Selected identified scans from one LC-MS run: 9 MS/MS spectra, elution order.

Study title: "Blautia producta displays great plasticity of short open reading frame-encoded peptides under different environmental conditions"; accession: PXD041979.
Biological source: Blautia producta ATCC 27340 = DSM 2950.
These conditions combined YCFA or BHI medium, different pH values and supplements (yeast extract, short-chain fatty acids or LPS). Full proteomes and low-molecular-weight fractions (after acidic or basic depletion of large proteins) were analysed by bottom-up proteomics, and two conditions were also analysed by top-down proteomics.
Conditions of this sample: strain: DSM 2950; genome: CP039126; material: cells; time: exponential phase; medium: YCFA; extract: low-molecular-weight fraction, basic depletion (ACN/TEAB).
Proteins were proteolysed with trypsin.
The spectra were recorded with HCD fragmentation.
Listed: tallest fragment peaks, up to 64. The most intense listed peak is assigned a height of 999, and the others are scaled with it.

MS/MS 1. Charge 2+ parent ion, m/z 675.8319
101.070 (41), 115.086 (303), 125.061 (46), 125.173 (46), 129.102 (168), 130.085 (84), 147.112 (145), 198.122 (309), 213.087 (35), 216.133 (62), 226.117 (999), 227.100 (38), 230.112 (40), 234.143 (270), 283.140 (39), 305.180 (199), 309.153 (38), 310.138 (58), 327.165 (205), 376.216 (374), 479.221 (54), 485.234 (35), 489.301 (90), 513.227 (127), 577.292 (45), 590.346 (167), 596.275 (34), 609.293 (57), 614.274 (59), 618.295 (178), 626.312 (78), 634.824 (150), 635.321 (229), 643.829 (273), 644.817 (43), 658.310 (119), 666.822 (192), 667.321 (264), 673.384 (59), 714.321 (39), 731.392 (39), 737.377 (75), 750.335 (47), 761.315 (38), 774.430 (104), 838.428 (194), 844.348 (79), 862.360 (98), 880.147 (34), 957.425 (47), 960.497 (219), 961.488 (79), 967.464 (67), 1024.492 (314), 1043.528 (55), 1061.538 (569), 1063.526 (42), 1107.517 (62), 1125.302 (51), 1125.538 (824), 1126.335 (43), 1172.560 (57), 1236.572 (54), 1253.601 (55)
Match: PQTGETM[+15.9949]TIAASK (prob. 0.99)
Mods: oxidation on M7 | Calculated mass: 1349.6497 Da | Explained intensity: 79% | Protein's organism: Blautia producta
Peaks accounted for: y1 (147.11), y2 (234.14), y3 (305.18), y4 (376.22), y5 (489.30), y6 (590.35), y7 (737.38), y8 (838.43), y9 (967.46), y10 (1024.49), y11 (1125.54), y12 (1253.60), b2 (226.12), b3 (327.17), b5 (513.23), b6 (614.27), b7 (761.32), b8 (862.36), y1-H2O (129.10), y1-NH3 (130.09), y2-H2O (216.13), y7-CH4SO (673.38), y8-CH4SO (774.43), y10-CH4SO (960.50), y11-CH4SO (1061.54), y12-NH3 (1236.57), y12-H2O²⁺ (618.30), b3-H2O (309.15), b3-NH3 (310.14), b8-H2O (844.35), b9-H2O (957.43), a2 (198.12), a5 (485.23), precursor-CH4SO²⁺ (643.83), precursor-H2O²⁺ (666.82), precursor-NH3²⁺ (667.32), int QT (230.11), imm Q (101.07)

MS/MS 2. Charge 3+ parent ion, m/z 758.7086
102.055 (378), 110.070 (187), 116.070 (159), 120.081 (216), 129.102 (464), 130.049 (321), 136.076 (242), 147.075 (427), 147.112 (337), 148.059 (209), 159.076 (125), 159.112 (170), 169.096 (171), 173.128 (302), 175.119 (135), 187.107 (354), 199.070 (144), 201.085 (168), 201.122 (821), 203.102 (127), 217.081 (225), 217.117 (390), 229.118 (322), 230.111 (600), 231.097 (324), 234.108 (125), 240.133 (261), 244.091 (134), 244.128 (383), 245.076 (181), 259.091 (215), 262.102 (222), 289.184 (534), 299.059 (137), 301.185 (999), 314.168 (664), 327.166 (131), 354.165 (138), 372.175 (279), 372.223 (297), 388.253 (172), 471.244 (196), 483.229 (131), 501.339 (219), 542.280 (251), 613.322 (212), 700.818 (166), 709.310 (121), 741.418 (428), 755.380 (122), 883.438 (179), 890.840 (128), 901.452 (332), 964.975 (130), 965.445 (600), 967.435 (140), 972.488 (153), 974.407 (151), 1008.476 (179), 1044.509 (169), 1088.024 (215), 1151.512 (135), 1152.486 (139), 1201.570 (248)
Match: VSASYATAAHIDTDEANALAPGK as its M+1 isotope (prob. 0.90)
Mods: none | Calculated mass: 2272.0972 Da | Explained intensity: 33% | Protein's organism: Blautia producta
Peaks accounted for: y1 (147.11), y3 (301.19), y4 (372.22), y8 (741.42), y12 (1201.57), y18²⁺ (883.44), y19²⁺ (964.98), y20²⁺ (1008.48), b2 (187.11), y1-H2O (129.10), b2-H2O (169.10), b3-H2O (240.13), b4-H2O (327.17), a2 (159.11), int ATA (244.13), imm E (102.06), imm H (110.07), imm Y (136.08)

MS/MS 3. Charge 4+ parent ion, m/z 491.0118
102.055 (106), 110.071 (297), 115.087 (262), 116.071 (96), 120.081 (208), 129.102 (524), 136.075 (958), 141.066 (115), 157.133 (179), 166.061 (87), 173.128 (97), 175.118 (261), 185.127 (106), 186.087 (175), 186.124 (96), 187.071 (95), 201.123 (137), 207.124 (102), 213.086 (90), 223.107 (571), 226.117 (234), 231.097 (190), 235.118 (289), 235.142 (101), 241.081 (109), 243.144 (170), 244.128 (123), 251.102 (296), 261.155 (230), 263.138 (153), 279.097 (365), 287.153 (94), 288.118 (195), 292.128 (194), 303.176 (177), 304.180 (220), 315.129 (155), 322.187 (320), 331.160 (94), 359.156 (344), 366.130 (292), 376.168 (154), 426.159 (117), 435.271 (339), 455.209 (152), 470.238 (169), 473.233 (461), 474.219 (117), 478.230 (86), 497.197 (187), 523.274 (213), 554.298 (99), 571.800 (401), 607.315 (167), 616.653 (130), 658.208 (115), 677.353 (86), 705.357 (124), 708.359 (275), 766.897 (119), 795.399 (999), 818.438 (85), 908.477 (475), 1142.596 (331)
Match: IADKYQVPHISTGDIFR as its M+1 isotope (prob. 0.99)
Mods: none | Calculated mass: 1959.0214 Da | Explained intensity: 50% | Protein's organism: Blautia producta
Peaks accounted for: y1 (175.12), y2 (322.19), y3 (435.27), y5 (607.32), y6 (708.36), y7 (795.40), y8 (908.48), y9²⁺ (523.27), y10 (1142.60), y10²⁺ (571.80), y13²⁺ (766.90), y14³⁺ (554.30), b2 (185.13), b7 (818.44), b12²⁺ (677.35), b5-H2O²⁺ (287.15), a2 (157.13), int IS-CO (173.13), int AD (187.07), int IS (201.12), int PH-CO (207.12), int PH (235.12), int DK (244.13), int YQ (292.13), int ADKY (478.23), imm H (110.07), imm F (120.08), imm Y (136.08)

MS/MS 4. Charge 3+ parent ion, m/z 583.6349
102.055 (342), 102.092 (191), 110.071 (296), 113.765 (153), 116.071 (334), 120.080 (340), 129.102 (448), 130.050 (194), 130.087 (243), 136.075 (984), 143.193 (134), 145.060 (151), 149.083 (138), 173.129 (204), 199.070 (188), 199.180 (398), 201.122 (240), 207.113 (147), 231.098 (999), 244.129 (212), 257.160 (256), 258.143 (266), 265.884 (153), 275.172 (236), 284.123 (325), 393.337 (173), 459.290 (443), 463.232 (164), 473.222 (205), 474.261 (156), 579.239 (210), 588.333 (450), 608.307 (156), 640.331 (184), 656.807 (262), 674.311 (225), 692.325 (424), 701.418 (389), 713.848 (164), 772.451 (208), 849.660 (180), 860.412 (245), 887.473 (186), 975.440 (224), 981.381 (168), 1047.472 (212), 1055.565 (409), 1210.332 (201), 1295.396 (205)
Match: DGYDKLPADALEAIQK as its M+2 isotope (prob. 0.99)
Mods: none | Calculated mass: 1745.8836 Da | Explained intensity: 50% | Protein's organism: Blautia producta
Peaks accounted for: y2 (275.17), y4 (459.29), y5 (588.33), y6 (701.42), y7 (772.45), y8 (887.47), y10 (1055.57), b5 (579.24), b6 (692.33), b8 (860.41), b9 (975.44), y1-H2O (129.10), y1-NH3 (130.09), y2-H2O (257.16), y2-NH3 (258.14), b6-H2O (674.31), a2 (145.06), int PAD (284.12), imm E (102.06), imm Y (136.08)

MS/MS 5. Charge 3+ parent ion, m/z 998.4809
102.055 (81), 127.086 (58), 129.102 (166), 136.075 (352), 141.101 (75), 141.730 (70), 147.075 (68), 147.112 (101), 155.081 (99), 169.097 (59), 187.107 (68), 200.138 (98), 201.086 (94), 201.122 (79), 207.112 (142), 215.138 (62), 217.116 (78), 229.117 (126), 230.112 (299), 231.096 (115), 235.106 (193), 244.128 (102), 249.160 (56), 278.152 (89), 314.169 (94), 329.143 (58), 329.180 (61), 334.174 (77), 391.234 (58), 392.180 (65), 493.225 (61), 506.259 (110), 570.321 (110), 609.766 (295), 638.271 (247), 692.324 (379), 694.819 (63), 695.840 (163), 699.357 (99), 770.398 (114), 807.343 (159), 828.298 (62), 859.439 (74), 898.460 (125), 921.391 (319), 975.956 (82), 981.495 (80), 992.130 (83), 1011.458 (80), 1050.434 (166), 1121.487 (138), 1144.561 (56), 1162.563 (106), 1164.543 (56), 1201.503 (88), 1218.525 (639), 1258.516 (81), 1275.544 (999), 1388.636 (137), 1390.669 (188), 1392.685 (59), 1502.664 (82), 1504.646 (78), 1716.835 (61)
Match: AKEQLEAGATYLDVNIGPAENDGEDLMK as its M+2 isotope (prob. 0.98)
Mods: none | Calculated mass: 2990.4179 Da | Explained intensity: 80% | Protein's organism: Blautia producta
Peaks accounted for: y1 (147.11), y2 (278.15), y3 (391.23), y4 (506.26), y6 (692.32), y7 (807.34), y8 (921.39), y9 (1050.43), y11 (1218.53), y11²⁺ (609.77), y12 (1275.54), y12²⁺ (638.27), y13 (1388.64), y13²⁺ (694.82), y14 (1502.66), b2 (200.14), b3 (329.18), b5 (570.32), b6 (699.36), b7 (770.40), b9 (898.46), b11 (1162.56), b13 (1390.67), b13²⁺ (695.84), y1-H2O (129.10), y11-NH3 (1201.50), y12-NH3 (1258.52), b10-H2O (981.50), b11-H2O (1144.56), precursor-NH3³⁺ (992.13), int GP-CO (127.09), int PA-CO (141.10), int GP (155.08), int PA (169.10), int EA (201.09), int LD-CO (201.12), int LD (229.12), int GAT (230.11), int LEA (314.17), int DVN (329.14), int YLD (392.18), int TYLD (493.23), imm E (102.06), imm Y (136.08)

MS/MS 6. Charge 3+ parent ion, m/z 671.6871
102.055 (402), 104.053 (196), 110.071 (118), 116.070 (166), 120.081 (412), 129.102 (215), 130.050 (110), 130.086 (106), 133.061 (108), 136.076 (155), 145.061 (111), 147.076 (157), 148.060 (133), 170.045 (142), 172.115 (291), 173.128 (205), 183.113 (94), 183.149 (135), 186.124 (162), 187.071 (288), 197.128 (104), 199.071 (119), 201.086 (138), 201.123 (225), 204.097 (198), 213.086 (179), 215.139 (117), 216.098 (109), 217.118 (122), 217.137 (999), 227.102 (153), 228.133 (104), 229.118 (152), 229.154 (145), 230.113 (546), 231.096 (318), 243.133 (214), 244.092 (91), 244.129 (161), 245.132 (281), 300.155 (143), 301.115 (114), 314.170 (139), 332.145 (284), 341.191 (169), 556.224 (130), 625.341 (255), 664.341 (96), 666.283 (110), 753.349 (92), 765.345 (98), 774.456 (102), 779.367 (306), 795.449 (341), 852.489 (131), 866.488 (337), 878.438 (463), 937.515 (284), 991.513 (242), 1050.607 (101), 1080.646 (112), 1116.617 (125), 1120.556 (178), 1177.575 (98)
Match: MIADLGVDM[+15.9949]LAAGIGNIHGK as its M+1 isotope (prob. 0.90)
Mods: oxidation on M9 | Calculated mass: 2011.0231 Da | Explained intensity: 30% | Protein's organism: Blautia producta
Peaks accounted for: y3 (341.19), y6 (625.34), y8 (795.45), y9 (866.49), y10 (937.52), y11 (1050.61), b2 (245.13), y1-H2O (129.10), y1-NH3 (130.09), y2-H2O (186.12), a2 (217.14), int GIG (228.13), int IAD (300.16), imm M (104.05), imm H (110.07)

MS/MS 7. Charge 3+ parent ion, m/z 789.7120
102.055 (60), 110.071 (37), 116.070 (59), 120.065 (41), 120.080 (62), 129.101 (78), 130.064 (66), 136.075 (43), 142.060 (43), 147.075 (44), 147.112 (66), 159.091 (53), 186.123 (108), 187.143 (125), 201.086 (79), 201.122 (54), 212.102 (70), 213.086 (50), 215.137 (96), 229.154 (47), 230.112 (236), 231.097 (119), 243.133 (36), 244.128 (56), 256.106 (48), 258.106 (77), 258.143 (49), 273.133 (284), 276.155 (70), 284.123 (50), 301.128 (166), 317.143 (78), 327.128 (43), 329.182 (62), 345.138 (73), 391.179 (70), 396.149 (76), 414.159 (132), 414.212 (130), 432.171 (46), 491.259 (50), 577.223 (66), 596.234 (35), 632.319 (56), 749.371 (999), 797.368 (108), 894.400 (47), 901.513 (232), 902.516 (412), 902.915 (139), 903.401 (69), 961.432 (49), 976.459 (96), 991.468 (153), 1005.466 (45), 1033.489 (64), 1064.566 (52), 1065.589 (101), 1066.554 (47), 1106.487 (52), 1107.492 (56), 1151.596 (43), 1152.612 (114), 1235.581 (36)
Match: NWIFPNPFDKDPFDAAVDEK as its M+2 isotope (prob. 0.99)
Mods: none | Calculated mass: 2364.1063 Da | Explained intensity: 30% | Protein's organism: Blautia producta
Peaks accounted for: y1 (147.11), y2 (276.16), y3 (391.18), y6 (632.32), y9 (991.47), y10 (1106.49), y14²⁺ (797.37), y17²⁺ (976.46), b2 (301.13), b3 (414.21), b15²⁺ (902.92), y1-H2O (129.10), y2-H2O (258.14), b15-NH3²⁺ (894.40), a2 (273.13), int DAA (258.11), imm E (102.06), imm F (120.08), imm W (159.09), y10 iso1 (1107.49)

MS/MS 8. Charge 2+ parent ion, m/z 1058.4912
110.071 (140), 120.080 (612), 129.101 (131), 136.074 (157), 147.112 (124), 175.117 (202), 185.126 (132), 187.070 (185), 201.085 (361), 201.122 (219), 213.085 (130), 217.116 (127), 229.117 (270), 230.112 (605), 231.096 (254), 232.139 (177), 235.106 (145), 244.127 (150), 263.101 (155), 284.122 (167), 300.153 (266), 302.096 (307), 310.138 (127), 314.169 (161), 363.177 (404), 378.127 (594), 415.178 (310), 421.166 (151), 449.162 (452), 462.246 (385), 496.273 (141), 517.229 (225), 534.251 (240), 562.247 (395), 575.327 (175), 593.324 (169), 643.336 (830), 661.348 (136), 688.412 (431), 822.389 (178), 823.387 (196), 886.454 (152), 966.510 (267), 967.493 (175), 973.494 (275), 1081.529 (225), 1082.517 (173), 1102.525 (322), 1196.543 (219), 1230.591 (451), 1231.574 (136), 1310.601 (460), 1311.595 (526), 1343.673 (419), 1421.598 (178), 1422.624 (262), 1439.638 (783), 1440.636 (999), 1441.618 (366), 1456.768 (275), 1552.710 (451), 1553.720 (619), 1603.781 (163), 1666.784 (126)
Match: FDDALIENDDYDLLVMGR as its M+2 isotope (prob. 0.95)
Mods: none | Calculated mass: 2112.9674 Da | Explained intensity: 55% | Protein's organism: Blautia producta
Peaks accounted for: y1 (175.12), y2 (232.14), y3 (363.18), y4 (462.25), y5 (575.33), y6 (688.41), y8 (966.51), y9 (1081.53), y10 (1196.54), y11 (1310.60), y12 (1439.64), y13 (1552.71), b2 (263.10), b3 (378.13), b4 (449.16), b5 (562.25), y12-NH3 (1422.62), a2 (235.11), a4 (421.17), a5 (534.25), int DAL (300.15), int DDA (302.10), int DDAL (415.18), imm F (120.08), imm Y (136.07), y11 iso1 (1311.60), y12 iso1 (1440.64), y13 iso1 (1553.72)

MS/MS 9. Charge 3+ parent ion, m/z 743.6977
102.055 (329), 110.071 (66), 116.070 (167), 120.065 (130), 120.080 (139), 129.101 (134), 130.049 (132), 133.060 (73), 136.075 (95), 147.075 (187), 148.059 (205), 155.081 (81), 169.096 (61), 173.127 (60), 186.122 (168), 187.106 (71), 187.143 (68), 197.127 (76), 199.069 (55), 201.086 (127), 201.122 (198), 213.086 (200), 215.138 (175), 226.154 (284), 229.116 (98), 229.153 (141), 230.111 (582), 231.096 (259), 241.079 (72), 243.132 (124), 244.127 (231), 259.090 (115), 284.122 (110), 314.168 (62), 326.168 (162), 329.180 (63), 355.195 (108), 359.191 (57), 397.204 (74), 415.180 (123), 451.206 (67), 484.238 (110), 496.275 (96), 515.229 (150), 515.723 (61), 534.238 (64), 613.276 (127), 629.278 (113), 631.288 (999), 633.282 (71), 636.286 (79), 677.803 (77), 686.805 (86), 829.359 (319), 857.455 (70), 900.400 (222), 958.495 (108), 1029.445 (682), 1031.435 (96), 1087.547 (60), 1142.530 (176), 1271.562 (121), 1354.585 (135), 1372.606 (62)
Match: N[+0.9840]RLEDAEAELETLLPKEEE (prob. 0.95)
Mods: deamidation on N1 | Calculated mass: 2228.0696 Da | Explained intensity: 63% | Protein's organism: Blautia producta
Peaks accounted for: y1 (148.06), y4 (534.24), y5 (631.29), y7 (857.46), y8 (958.50), y9 (1087.55), b5 (629.28), b7 (829.36), b7²⁺ (415.18), b8 (900.40), b9 (1029.45), b9²⁺ (515.23), b10 (1142.53), b11 (1271.56), b11²⁺ (636.29), b12 (1372.61), b12²⁺ (686.81), y1-H2O (130.05), y2-H2O (259.09), y5-H2O (613.28), b12-H2O (1354.59), b12-H2O²⁺ (677.80), int TL-CO (187.14), int TL-H2O (197.13), int AE (201.09), int ET-H2O (213.09), int TL (215.14), int PK (226.15), int ET (231.10), int LE (243.13), int AEL (314.17), int PKE (355.20), int PKEE (484.24), imm E (102.06)